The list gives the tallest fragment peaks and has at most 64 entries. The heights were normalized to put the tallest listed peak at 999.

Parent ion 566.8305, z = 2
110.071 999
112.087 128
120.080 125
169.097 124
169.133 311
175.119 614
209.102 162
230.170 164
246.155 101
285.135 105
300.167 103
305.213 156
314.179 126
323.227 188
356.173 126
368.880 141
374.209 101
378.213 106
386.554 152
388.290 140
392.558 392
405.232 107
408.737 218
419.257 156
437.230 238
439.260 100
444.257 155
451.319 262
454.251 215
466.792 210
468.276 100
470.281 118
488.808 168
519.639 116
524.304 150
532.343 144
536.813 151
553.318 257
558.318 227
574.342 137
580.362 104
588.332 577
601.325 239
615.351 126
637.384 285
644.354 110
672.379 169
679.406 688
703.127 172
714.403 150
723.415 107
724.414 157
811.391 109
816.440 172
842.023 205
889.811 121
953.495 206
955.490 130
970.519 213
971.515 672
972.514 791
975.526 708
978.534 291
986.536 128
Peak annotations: imm. H 110.071, b3 679.406, y1 175.119, y5 601.325, y4-NH3 437.230, prec-NH3²⁺ 558.318, b4²⁺ 408.737, y4 454.251, cleaved tag 305.213, b1 419.257, b5²⁺ 444.257, y6 714.403, b2 532.343, imm. R-NH3 112.087, FHA internal 356.173, imm. F 120.080, y3-NH3 300.167, y2 246.155
Candidate: (tmtpro)-NIFHAAR 99%
Theoretical neutral mass: 1131.6474 Da
Error: -0.8 ppm
Share of listed intensity explained: 33%
Bond coverage: 6 of 6
Protein match: Atlastin-1 (ATL1, Q8WXF7)
Protein positions: 440-446
Organism: Homo sapiens
Neutral mass: 1131.646 Da
Stretches of unproven order: none

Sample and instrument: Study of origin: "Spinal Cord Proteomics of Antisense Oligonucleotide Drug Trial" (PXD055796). Material from Homo sapiens was analysed. Recorded for this sample: run type: fraction series; material: spinal cord tissue; extract: high-pH reversed-phase peptide fraction; fraction: 05. The digestion used trypsin. Mass spectrometer Orbitrap Astral, fragmentation HCD.